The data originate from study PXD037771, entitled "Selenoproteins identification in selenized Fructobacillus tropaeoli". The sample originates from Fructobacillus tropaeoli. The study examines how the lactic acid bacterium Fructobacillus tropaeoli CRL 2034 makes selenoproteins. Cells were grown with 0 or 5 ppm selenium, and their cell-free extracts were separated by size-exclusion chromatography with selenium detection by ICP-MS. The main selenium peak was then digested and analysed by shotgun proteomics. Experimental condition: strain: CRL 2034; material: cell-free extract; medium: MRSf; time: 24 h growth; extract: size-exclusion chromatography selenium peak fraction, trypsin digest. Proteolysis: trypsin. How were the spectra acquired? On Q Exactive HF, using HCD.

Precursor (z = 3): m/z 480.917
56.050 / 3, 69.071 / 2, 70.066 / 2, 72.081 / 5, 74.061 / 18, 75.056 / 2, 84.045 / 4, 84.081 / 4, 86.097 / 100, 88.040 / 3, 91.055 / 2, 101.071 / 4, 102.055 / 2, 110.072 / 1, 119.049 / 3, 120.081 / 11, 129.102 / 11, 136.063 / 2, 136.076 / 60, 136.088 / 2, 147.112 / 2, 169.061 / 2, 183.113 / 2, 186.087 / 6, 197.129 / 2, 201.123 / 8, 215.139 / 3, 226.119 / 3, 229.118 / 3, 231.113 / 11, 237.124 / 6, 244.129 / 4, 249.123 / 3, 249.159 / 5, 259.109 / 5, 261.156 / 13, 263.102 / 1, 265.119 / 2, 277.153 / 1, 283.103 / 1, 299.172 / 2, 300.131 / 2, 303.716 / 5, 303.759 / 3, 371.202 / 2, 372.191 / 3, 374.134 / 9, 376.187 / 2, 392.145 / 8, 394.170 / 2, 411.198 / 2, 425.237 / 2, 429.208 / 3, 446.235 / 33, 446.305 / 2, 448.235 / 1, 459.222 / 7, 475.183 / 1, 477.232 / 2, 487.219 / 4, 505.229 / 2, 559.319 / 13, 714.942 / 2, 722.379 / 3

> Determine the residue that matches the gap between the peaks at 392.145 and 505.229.
The gap comes to 113.084. The residue that fits is leucine or isoleucine (L/I), residue mass 113.084.

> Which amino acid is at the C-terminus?
That is lysine (K).

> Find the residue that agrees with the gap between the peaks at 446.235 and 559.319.
A gap of 113.084 fits leucine or isoleucine (L/I), residue mass 113.084.

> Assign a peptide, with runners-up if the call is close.
EFDILTYLGQNK (firm)

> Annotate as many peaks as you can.
86.097 Imm-L/I, 136.076 Imm-Y, 446.235 y4, 74.061 y1(2+), 261.156 y2, 559.319 y5, 129.102 y1-H2O, 120.081 Imm-F, 374.134 b3-H2O, 392.145 b3, 201.123 internal DI-CO, 237.124 internal TY-CO, 186.087 internal GQ, 249.159 internal YL-CO, 259.109 b2-H2O, 84.081 Imm-K-NH3, 84.045 Imm-E-H2O, 244.129 y2-NH3, 487.219 b4-H2O, 101.071 Imm-Q, 429.208 y4-NH3, 215.139 internal LT, 249.123 a2, 229.118 internal DI, 722.379 y6, 372.191 y3-NH3, 88.040 Imm-D, 505.229 b4, 477.232 a4, 147.112 y1, 376.187 internal FDI, 197.129 internal LT-H2O, 265.119 internal TY, 299.172 internal LGQ, 300.131 internal GQN, 371.202 y3-H2O, 102.055 a1, 263.102 internal FD, 277.153 internal YL